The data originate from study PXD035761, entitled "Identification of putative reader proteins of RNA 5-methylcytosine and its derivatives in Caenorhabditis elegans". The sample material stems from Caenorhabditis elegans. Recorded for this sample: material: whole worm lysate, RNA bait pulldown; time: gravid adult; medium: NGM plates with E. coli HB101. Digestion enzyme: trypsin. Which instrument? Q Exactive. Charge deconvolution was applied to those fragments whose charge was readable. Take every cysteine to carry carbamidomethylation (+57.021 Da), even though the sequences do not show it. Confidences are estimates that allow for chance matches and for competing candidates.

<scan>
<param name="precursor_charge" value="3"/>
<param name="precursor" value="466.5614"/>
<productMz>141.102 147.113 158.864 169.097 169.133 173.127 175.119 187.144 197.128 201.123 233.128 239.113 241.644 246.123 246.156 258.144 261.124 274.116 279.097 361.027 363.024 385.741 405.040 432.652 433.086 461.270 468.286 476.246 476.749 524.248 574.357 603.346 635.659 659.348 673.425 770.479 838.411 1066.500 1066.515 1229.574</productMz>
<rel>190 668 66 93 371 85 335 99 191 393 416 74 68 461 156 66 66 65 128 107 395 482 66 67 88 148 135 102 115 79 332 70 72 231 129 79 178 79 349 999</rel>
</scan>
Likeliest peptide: APYDISDRGFEK
Probability: 0.90
Lower-ranked matches: none
Intensity explained: 33%
Cleavages seen: 5 of 11
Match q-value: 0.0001
Neutral mass: 1396.662 Da
Interpreted peaks:
- y10, 1229.574
- y1, 147.113
- y9, 1066.515
- a2, 141.102
- y7, 838.411
- y8++ 13C, 476.749
- y8++, 476.246
- b2, 169.097
- y2-H2O, 258.144